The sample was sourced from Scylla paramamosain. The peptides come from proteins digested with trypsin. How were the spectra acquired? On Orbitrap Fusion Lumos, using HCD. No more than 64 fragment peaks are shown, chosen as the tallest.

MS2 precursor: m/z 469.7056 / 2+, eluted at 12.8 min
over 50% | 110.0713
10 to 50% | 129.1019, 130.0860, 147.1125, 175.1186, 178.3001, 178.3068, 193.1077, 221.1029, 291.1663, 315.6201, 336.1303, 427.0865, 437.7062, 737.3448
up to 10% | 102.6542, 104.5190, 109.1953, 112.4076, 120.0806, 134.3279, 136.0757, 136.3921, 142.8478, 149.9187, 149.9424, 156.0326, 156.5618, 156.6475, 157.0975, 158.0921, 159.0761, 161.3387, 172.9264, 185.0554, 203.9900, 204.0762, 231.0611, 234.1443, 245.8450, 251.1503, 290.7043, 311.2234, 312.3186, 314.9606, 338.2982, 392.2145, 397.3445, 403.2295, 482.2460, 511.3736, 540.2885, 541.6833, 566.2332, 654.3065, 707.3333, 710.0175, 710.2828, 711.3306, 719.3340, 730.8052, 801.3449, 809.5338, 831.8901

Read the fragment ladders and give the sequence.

The precursor sits at m/z 469.7056 with charge 2+, so the neutral mass is 937.397 Da.

y series (read from the C-terminus; start 19.018, water plus a proton):
y1 147.1125: +128.0947 = K
y2 234.1443: +87.0318 = S
y3 291.1663: +57.0220 = G
y4 392.2145: +101.0482 = T
y6 654.3065: +262.0920 = a gap that may be D + F, or M + M (this step gives no order)
y7 801.3449: +147.0384 = M(+15.99)
From the last y ion up to MH+: 137.06 = H

Sequence with mass gaps: HM(ox)<262.0920>TGSK.

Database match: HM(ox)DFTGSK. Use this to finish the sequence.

262.0920 = DF (calculated 262.095)
Peptide mass: 937.396 Da (calculated).

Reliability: 99%
Labelled peaks:
  110.0713 imm(H)
  120.0806 imm(F)
  129.1019 y1-H2O
  130.0860 y1-NH3
  147.1125 y1
  221.1029 b2-CH4SO
  234.1443 y2
  291.1663 y3
  315.6201 b5-H2O(2+)
  336.1303 b3-CH4SO
  392.2145 y4
  437.7062 p-CH4SO(2+)
  654.3065 y6
  737.3448 y7-CH4SO
  801.3449 y7